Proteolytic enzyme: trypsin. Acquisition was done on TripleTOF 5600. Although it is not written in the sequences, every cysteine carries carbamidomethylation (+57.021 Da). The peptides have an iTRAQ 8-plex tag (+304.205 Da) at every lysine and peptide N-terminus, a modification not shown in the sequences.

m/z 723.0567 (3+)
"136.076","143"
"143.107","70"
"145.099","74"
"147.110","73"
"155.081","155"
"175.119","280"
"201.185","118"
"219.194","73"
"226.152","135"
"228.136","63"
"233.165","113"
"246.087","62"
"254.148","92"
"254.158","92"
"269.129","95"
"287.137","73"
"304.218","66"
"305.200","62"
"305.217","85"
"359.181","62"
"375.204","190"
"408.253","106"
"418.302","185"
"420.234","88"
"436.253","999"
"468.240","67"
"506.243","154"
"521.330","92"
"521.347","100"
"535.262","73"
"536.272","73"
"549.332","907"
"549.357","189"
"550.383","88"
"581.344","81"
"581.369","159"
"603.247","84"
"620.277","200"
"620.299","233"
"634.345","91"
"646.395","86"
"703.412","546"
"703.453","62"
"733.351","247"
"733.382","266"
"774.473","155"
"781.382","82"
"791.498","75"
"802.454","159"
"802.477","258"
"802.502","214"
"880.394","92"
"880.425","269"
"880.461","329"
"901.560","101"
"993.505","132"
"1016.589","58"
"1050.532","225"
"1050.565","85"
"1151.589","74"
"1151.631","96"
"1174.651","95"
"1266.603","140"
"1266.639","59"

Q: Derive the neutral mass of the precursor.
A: With 1.00728 as the proton mass, (m/z − 1.00728) × 3 = 2166.148 Da.

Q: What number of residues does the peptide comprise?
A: 17 residues.

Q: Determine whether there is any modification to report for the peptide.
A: No, none to report.

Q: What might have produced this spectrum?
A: MIPGVVDTGLFINMAER
P(correct): 0.99

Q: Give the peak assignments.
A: 436.25 [b1] | 549.33 [b2] | 703.41 [b4] | 175.12 [y1] | 880.43 [y7] | 802.48 [b5] | 1050.53 [y9] | 620.28 [y5] | 375.20 [y3] | 155.08 [int PG] | 506.24 [y4] | 1266.60 [y11] | 993.51 [y8] | 408.25 [a1] | 901.56 [b6] | 521.35 [a2] | 1174.65 [b9] | 254.15 [int PGV] | 646.40 [b3] | 603.25 [y5-NH3] | 1151.59 [y10] | 287.14 [y2-NH3] | 228.14 [int IN] | 1016.59 [b7]

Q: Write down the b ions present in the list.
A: b1, b2, b3, b4, b5, b6, b7 and b9.

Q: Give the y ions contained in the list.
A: y1, y3, y4, y5, y7, y8, y9, y10 and y11.

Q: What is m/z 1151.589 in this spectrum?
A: m/z 1151.589: y10, the last 10 residues (TGLFINMAER), charge 1+.

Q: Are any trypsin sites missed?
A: No missed sites.